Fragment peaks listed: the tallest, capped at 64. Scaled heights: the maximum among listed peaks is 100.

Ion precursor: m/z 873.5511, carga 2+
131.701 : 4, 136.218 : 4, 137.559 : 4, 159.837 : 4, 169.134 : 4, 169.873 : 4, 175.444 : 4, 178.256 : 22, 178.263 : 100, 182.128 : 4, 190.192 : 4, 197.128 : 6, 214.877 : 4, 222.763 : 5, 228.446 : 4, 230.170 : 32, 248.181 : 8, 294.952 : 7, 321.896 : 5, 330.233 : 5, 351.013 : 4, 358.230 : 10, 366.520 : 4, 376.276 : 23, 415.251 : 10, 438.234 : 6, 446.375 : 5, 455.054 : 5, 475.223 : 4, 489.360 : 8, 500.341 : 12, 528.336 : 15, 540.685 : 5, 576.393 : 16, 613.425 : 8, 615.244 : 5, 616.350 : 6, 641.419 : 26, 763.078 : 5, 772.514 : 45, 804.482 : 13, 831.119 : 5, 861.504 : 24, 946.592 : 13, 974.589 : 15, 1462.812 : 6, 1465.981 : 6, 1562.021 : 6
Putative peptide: [TMT6plex]-QGLLYGIPVSLK[TMT6plex] [0.99]
Modifications: a TMT 6/10/11-plex tag on the N-terminus and a TMT 6/10/11-plex tag on K12; Chemical formula: C77[13C]8H142N16[15N]2O20; Calculated monoisotopic mass: 1745.0857 Da; Backbone bonds with an ion: 10 of 11; Observed mass: 1745.088 Da; Residues whose order the peaks leave open: P8-V9
Marked peaks: y1 (376.28) | y2 (489.36) | y3 (576.39) | y5 (772.51) | b1 (358.23) | b2 (415.25) | b3 (528.34) | b4 (641.42) | b5 (804.48) | b6 (861.50) | b7 (974.59) | a1 (330.23) | a3 (500.34) | a4 (613.43) | a7 (946.59) | PV-CO internal (169.13) | PV internal (197.13) | tag ion (230.17)

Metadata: The sample material stems from Cricetulus griseus. RIPA lysis, DTT/iodoacetamide, SP3 cleanup, on-bead trypsin digestion, TMT10plex labelling, pooling, basic reversed-phase fractionation into 24 fractions; nanoLC C18 90 min gradient, Orbitrap Fusion Lumos, data-dependent top-15 HCD MS2. Recorded for this sample: tmt channels: CHO-K1-IgG cells, CHL-YN-IgG cells, lung tissue (triplicates); fraction: 23. Cleavage enzyme: trypsin. How were the spectra acquired? On Orbitrap Fusion Lumos, using HCD.